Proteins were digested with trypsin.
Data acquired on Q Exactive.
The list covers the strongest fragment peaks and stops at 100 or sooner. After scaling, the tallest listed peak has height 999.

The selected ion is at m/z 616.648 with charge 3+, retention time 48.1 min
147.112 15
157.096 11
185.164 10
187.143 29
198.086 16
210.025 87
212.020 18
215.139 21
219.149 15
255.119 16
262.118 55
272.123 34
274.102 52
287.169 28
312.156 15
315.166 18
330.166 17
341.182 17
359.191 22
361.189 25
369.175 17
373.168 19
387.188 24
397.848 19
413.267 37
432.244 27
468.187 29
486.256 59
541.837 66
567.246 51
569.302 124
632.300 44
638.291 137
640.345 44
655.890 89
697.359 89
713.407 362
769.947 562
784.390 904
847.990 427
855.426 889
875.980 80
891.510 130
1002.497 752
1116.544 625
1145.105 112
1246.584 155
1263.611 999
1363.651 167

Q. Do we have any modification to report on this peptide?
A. No, nothing to report.

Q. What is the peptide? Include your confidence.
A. {"VGDTLVFNFASGAHDVAK": 0.99}

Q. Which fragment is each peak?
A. y(1) = 147.11; y(4) = 432.24; y(5) = 569.30; y(6) = 640.35; y(7) = 697.36; y(8) = 784.39; y(9) = 855.43; y(10) = 1002.50; y(11) = 1116.54; y(12) = 1263.61; y(12)(2+) = 632.30; b(2) = 157.10; b(3) = 272.12; b(4) = 373.17; b(5) = 486.26; y(6)-17(2+) = 312.16; y(12)-17 = 1246.58; internal TL-28 = 187.14; internal TL = 215.14; internal FN = 262.12; internal GDT = 274.10; internal DTL = 330.17; internal GDTL = 387.19